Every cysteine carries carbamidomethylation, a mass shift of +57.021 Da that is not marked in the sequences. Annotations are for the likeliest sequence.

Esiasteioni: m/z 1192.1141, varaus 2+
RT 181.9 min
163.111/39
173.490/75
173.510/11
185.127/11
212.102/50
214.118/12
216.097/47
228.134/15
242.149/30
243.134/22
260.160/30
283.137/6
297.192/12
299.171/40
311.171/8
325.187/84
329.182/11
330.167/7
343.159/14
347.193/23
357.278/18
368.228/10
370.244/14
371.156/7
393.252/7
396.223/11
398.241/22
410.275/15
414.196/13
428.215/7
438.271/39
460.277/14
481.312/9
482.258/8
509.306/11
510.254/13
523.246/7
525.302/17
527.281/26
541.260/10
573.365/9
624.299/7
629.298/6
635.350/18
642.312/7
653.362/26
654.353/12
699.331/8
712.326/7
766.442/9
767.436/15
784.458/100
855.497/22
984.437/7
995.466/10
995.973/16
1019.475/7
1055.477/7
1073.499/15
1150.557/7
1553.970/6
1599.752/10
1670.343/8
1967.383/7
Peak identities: 185.127 [b2]; 216.097 [int. GTG]; 242.149 [y2-H2O]; 243.134 [y2-NH3]; 260.160 [y2]; 299.171 [b3]; 325.187 [int. PNI]; 329.182 [y3-H2O]; 330.167 [y3-NH3]; 343.159 [int. NVE]; 347.193 [y3]; 370.244 [a4]; 371.156 [int. PDGT]; 396.223 [int. LAPN]; 398.241 [b4]; 438.271 [int. PNIL]; 460.277 [y4]; 510.254 [b5-NH3]; 525.302 [int. PNILS]; 527.281 [b5]; 541.260 [int. PDGTGL]; 573.365 [y5]; 653.362 [int. PNILSQ]; 766.442 [y7-H2O]; 767.436 [y7-NH3]; 784.458 [y7]; 855.497 [y8]; 1599.752 [b16]
ID: ALNVEPDGTGLTCSLAPNILSQL, 0.85
Monoisotopic mass: 2382.2101 Da
Bond coverage: 10 of 22
Protein: Peroxiredoxin-5, mitochondrial (Prdx5, P99029)
Location: 188-210
Order not fixed by the main ion series: A1-L2, P6-L15, P17-N18, Q22-L23

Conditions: The sample under study is from Mus musculus. The proteins underwent trypsin digestion. MS/MS on Orbitrap Fusion Lumos, fragmentation by HCD.